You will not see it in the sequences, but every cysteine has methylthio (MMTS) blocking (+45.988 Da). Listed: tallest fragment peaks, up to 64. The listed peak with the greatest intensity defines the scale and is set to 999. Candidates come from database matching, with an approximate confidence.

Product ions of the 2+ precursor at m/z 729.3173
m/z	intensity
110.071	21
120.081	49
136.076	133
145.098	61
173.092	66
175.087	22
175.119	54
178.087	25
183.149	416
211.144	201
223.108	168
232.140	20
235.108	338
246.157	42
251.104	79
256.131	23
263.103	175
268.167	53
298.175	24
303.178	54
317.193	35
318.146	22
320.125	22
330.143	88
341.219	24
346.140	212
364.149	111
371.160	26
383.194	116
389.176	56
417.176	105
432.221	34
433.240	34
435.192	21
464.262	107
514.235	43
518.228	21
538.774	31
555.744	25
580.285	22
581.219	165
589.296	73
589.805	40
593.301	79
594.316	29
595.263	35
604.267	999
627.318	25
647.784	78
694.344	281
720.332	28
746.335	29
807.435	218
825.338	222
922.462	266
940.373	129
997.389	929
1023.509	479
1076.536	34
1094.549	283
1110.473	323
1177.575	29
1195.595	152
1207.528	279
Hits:
  YSPLGDMLCEAGR, probability 0.99
Modified residues: only the fixed ones
Chemical formula: C60H96N16O20S3
Theoretical neutral mass: 1456.6149 Da
Precursor mass error: +3.5 ppm
Share of listed intensity explained: 56%
Bond coverage: 11 of 12
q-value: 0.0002
Source protein: Peroxisomal bifunctional enzyme (Ehhadh, P07896)
Measured neutral mass: 1456.620 Da
Order taken from the database: M7-L8
Ion assignments: y11++ at 604.267 | y9 at 997.389 | PL-CO internal at 183.149 | y10 at 1110.473 | y11 at 1207.528 | y7 at 825.338 | PL internal at 211.144 | a2 at 223.108 | y5 at 581.219 | imm(Y) at 136.076 | y8 at 940.373 | PLGD internal at 383.194 | b3-H2O at 330.143 | b2 at 251.104 | y12++ at 647.784 | y1 at 175.119 | y3 at 303.178 | PLG internal at 268.167 | PLGDM internal at 514.235 | y11-H2O++ at 595.263 | y4 at 432.221 | PLGDML internal at 627.318 | y10++ at 555.744 | SPL internal at 298.175 | y2 at 232.140
Looks chimeric with: DFTATDLTEFAAR/2 at m/z 729.35, with y2 at 246.157 | b2 at 263.103 | y3 at 317.193 | b3 at 364.149 | y4 at 464.262 | y5 at 593.301 | y7 at 807.435 | y8 at 922.462 | y9 at 1023.509 | y10 at 1094.549 | y11 at 1195.595

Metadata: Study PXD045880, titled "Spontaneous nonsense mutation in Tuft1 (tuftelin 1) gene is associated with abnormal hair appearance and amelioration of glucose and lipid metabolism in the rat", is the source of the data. organism=Rattus norvegicus. Experimental condition: strain: BXH6 recombinant inbred; material: liver; genotype: Tuft1 nonsense mutant. The digesting enzyme was trypsin. The spectra come from Orbitrap Exploris 480, and fragmentation was by HCD.